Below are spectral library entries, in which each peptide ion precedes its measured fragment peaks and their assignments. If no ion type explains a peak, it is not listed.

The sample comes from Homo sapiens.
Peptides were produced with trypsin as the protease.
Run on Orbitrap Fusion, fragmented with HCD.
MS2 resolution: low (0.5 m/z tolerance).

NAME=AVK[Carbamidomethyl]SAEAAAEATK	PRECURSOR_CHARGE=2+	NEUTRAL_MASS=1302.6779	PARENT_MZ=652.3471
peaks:
129.15 Th, 12.5 [y1-H2O]
143.20 Th, 27.1 [a2]
147.16 Th, 14.7 [y1]
248.19 Th, 21.0 [y2]
319.24 Th, 18.6 [y3]
558.53 Th, 12.2 [y11-H2O++]
567.59 Th, 100.0 [y11++]
643.58 Th, 35.7 [prec-H2O++]
661.46 Th, 16.2 [y7]
785.49 Th, 15.1 [b8]
790.55 Th, 15.3 [y8]
861.49 Th, 29.4 [y9]
862.49 Th, 13.4 [y9 iso1]
948.52 Th, 93.3 [y10]
949.48 Th, 38.9 [y10 iso1]
985.60 Th, 11.7 [b10]
1133.62 Th, 23.7 [y11]
1134.63 Th, 14.2 [y11 iso1]
//
Estimated confidence: 90%